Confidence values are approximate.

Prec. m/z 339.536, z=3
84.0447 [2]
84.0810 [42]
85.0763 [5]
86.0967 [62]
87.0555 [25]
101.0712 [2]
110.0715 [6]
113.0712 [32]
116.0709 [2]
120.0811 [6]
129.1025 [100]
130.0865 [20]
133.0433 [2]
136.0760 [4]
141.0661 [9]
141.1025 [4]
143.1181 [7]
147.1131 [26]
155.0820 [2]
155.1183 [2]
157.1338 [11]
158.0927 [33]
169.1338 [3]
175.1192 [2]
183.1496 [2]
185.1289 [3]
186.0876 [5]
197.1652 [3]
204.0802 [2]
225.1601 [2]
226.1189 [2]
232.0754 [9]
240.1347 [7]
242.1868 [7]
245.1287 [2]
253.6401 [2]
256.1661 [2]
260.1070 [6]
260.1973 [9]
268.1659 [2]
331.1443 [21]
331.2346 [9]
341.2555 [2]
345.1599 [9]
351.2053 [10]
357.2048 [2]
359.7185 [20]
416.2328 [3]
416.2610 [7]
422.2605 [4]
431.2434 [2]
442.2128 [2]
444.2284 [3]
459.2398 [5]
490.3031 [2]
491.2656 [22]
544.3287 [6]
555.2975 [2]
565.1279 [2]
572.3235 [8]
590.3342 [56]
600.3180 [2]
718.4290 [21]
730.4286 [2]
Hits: no peptide assigned
Neutral mass: 1015.586 Da

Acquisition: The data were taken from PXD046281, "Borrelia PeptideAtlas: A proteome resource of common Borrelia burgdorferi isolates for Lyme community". Sample: Borreliella burgdorferi. Recorded for this sample: run type: fraction series; strain: B31-5A4; extract: total proteome, high pH reversed-phase fractionation; fraction: fraction 1.